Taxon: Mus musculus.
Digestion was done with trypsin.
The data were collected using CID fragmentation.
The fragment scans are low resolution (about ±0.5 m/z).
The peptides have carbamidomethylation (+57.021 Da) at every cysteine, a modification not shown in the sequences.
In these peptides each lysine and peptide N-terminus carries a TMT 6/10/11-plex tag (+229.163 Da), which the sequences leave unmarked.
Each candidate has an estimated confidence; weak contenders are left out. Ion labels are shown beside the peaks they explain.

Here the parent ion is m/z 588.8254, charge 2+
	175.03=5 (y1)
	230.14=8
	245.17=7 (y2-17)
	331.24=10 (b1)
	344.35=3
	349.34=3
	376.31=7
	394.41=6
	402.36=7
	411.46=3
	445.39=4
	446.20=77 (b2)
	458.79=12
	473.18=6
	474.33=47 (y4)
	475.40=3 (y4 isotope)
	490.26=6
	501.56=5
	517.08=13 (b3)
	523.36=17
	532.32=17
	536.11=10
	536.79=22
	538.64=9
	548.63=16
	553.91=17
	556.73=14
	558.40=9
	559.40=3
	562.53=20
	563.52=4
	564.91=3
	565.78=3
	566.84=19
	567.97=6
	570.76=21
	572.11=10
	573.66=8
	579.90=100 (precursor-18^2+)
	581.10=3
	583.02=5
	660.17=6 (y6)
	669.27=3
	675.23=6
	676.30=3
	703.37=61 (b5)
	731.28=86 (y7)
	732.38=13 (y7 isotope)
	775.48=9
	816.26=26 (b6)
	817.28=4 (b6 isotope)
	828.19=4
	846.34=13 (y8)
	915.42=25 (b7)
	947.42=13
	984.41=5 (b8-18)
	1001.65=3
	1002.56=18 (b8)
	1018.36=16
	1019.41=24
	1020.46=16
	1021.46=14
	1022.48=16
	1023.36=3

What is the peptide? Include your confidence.
TDAGELVSR
Reliability: 99%

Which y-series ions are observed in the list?
y1, y4, y6, y7 and y8.

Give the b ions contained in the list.
b1, b2, b3, b5, b6, b7 and b8.

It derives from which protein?
Calcium uptake protein 3, mitochondrial (Micu3, Q9CTY5), residues 293 to 301.

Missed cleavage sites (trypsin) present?
The peptide contains none.